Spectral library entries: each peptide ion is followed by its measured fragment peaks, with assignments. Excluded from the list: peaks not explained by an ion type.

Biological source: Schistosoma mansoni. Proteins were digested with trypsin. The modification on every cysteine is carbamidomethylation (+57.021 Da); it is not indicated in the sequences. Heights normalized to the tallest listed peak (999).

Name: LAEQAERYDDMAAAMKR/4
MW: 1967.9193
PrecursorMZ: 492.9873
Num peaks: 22
136.0752 107 immonium Y
143.0817 21 int AA
157.1338 422 a(2)
158.0924 18 y(1)-NH3
173.0923 251 int AE-CO
175.1188 455 y(1)
185.1287 198 b(2)
201.0870 92 int AE
240.0983 112 int EQ-H2O
258.1087 35 int EQ
286.1500 21 int ER
286.1877 34 y(2)-NH3
303.2143 71 y(2)
434.2545 217 y(3)
505.2911 524 y(4)
550.2252 61 int RYDD
559.3023 37 y(5)-NH3
576.3282 999 y(5)
647.3652 699 y(6)
778.4070 145 y(7)
893.4321 87 y(8)
1191.5244 69 b(10)
Estimated probability: 0.99

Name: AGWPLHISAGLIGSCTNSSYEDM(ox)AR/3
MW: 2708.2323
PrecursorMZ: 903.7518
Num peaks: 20
216.0982 59 int TN
248.0703 48 int SC
315.1464 52 b(3)
329.1942 51 y(3)-CH4SO
508.2174 74 y(4)
573.2621 61 y(5)-CH4SO
637.2604 64 y(5)
662.3422 159 b(6)
736.3287 95 y(6)-CH4SO
775.4252 241 b(7)
800.3270 124 y(6)
887.3593 400 y(7)
910.3865 149 y(8)-CH4SO
974.3881 233 y(8)
990.5151 380 b(10)
1075.6077 159 a(11)
1088.4369 201 y(9)
1103.5984 999 b(11)
1125.4775 103 y(10)-CH4SO
1216.6802 346 b(12)
Estimated probability: 0.99

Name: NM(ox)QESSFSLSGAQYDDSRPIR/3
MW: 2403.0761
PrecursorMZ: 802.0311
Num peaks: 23
175.1188 238 y(1)
198.0869 93 b(2)-CH4SO
201.1233 63 int SL
262.0851 207 b(2)
385.2551 174 y(3)
628.3879 725 y(5)
743.4160 213 y(6)
841.4180 67 y(7)-NH3
943.4572 66 y(17)++
1004.4746 70 y(8)-NH3
1072.0137 92 y(19)++
1277.6246 183 y(11)
1347.6267 171 y(12)-NH3
1364.6533 386 y(12)
1477.7421 242 y(13)
1564.7687 581 y(14)
1711.8395 401 y(15)
1798.8739 373 y(16)
1867.8818 115 y(17)-H2O
1885.9066 999 y(17)
2014.9414 544 y(18)
2125.9775 553 y(19)-NH3
2142.9980 346 y(19)
Estimated probability: 0.99

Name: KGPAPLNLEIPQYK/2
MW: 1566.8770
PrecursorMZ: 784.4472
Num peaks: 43
127.0867 25 int GP-CO
129.1024 211 y(1)-H2O
130.0864 105 y(1)-NH3
136.0757 183 immonium Y
147.1130 162 y(1)
155.0813 56 int GP
169.0968 17 b(2)-NH3
183.1490 72 int PL-CO
186.1230 23 b(2)
198.1237 72 int PQ-CO
211.1439 31 int PL
226.1185 378 int PQ
228.1340 17 int LN
292.1656 49 y(2)-H2O
310.1761 318 y(2)
325.1872 90 int PLN
326.2191 31 a(4)
337.1862 25 b(4)-NH3
354.2130 62 b(4)
389.1817 123 int PQY
420.2258 34 y(3)-H2O
421.2083 77 y(3)-NH3
438.2359 38 y(3)
438.2710 35 int PLNL
535.2875 999 y(4)
564.3514 17 b(6)
567.3129 149 int PLNLE
648.3710 109 y(5)
678.3962 39 b(7)
680.3973 102 int PLNLEI
777.4139 66 y(6)
791.4729 86 b(8)
890.5045 38 y(7)
903.4993 28 b(9)-NH3
920.5206 397 b(9)
1004.5413 95 y(8)
1015.5941 40 b(10)-H2O
1016.5769 33 b(10)-NH3
1033.6047 815 b(10)
1214.6803 333 y(10)
1258.7153 165 b(12)
1285.7065 27 y(11)
1567.8870 434 prec
Estimated probability: 0.99

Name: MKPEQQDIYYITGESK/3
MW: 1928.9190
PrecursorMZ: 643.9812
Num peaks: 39
147.1124 79 y(1)
159.0767 57 int TG
199.1081 77 int PE-CO
215.1397 56 int IT
227.1026 116 int PE
234.1451 462 y(2)
244.0934 36 int QD
249.1599 179 int IY-CO
257.1243 19 int QQ
260.1428 134 b(2)
274.1032 36 int GES
277.1550 69 int IY
288.1193 76 int TGE
299.1390 189 b(5)-NH3++
327.1340 151 int YY
345.1776 51 y(3)-H2O
355.1611 226 int PEQ
363.1876 50 y(3)
372.1519 25 int QQD
375.1506 42 int TGES
401.2043 26 int ITGE
420.2091 365 y(4)
440.2168 64 int IYY
483.2202 123 int PEQQ
503.2487 34 y(5)-H2O
521.2567 999 y(5)
598.2465 794 int PEQQD
634.3401 754 y(6)
711.3326 186 int PEQQDI
779.3903 27 y(7)-H2O
797.4036 860 y(7)
840.3574 20 b(7)-NH3
857.3817 553 b(7)
942.4612 63 y(8)-H2O
953.4402 42 b(8)-NH3
960.4658 708 y(8)
970.4678 230 b(8)
1073.5432 24 y(9)
1133.5270 156 b(9)
Estimated probability: 0.99